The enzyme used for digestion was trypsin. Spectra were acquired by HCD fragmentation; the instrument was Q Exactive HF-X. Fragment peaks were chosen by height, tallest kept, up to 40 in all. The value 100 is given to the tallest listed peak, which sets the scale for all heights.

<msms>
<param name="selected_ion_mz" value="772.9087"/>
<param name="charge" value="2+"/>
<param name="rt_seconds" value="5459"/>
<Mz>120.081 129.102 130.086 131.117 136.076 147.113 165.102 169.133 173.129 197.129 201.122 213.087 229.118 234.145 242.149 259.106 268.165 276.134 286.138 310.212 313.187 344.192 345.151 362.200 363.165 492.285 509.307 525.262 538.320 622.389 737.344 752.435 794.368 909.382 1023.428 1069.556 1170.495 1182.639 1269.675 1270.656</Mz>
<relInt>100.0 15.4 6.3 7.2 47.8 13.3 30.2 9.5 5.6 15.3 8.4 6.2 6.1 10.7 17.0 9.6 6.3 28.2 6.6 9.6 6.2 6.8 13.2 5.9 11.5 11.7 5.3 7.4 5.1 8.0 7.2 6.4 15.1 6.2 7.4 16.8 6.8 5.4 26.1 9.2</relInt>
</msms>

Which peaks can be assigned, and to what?
120.081 = Imm-F, 129.102 = y(1)-H2O, 130.086 = y(1)-NH3, 147.113 = y(1), 173.129 = internal SI-CO, 201.122 = internal SI, 259.106 = b(2)-NH3, 276.134 = b(2), 345.151 = b(3)-H2O, 363.165 = b(3), 492.285 = y(4), 752.435 = y(6), 1069.556 = y(9), 1182.639 = y(10), 1269.675 = y(11)

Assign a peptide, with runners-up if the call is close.
FQSISTEFLTLMK (confidence 0.99)

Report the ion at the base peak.
The signal at m/z 120.081 corresponds to Imm-F, namely the immonium ion of phenylalanine.